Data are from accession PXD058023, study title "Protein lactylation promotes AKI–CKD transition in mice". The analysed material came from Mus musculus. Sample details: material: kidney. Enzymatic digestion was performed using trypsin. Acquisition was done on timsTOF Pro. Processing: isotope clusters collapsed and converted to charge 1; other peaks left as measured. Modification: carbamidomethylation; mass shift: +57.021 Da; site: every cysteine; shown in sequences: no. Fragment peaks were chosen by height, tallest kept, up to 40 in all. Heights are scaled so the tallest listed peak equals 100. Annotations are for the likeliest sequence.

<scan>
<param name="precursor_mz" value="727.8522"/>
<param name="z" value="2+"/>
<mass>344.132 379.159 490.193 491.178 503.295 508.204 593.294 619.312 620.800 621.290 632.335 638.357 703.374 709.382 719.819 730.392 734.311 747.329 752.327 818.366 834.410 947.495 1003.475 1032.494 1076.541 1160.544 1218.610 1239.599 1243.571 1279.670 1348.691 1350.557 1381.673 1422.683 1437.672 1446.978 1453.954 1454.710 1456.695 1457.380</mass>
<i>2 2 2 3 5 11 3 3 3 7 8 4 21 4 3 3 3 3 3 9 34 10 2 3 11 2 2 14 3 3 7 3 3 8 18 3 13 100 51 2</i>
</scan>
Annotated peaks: 503.295 = y3, 632.335 = y4, 703.374 = y5, 834.410 = y6, 947.495 = y7, 1076.541 = y8, 1239.599 = y9, 379.159 = b3, 508.204 = b4, 621.290 = b5, 752.327 = b6, 490.193 = b4-H2O, 491.178 = b4-NH3, 734.311 = b6-H2O, 593.294 = a5
Call: SQYEIMAEK(hib)NR 0.90
Calculated monoisotopic mass: 1453.6871 Da
Error: +1.9 ppm
Share of listed intensity explained: 35%
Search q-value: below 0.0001
Organism: Mus musculus
Neutral mass: 1453.690 Da
Stretches of unproven order: S1-Q2, K9-R11